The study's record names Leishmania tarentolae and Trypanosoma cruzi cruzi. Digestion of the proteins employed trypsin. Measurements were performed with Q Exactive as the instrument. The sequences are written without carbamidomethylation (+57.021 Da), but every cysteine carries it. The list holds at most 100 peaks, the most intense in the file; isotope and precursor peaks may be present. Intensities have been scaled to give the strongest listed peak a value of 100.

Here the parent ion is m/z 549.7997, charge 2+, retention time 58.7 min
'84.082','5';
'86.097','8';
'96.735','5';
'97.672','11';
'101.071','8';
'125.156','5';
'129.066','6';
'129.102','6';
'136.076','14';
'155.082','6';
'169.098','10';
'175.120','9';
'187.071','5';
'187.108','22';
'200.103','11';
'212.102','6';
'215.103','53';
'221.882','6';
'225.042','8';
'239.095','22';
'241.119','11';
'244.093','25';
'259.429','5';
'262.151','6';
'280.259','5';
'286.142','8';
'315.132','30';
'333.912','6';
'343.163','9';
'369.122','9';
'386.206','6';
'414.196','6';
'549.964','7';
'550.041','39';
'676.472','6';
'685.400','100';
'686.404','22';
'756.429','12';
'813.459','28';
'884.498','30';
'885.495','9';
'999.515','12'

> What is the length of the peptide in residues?
Length: 11 residues.

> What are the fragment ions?
175.120 y1 +R, 262.151 y2 +S, 685.400 y6, 756.429 y7 +A, 813.459 y8 +G, 884.498 y9 +A, 999.515 y10 +D, 215.103 b2 +VD, 286.142 b3 +A, 343.163 b4 +G, 414.196 b5 +A, 187.108 a2, 386.206 a5, 101.071 int(AG-CO), 129.066 int(AG), 169.098 int(AP), 187.071 int(DA), 200.103 int(AGA), 212.102 int(PN), 244.093 int(DAG), 315.132 int(DAGA), 86.097 L/I immonium, 686.404 y6 iso1, 885.495 y9 iso1

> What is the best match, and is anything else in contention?
VDAGAPNIVSR
Assignment confidence: 0.99

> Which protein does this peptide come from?
ATPase alpha subunit (LtaPh_0505031, A0A640K8A1, Leishmania tarentolae), residues 156 to 166.

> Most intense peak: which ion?
That's y6 at m/z 685.400, in other words the last 6 residues (PNIVSR), charge 1+.

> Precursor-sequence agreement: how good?
Expected m/z 549.7987; deviation +1.8 ppm.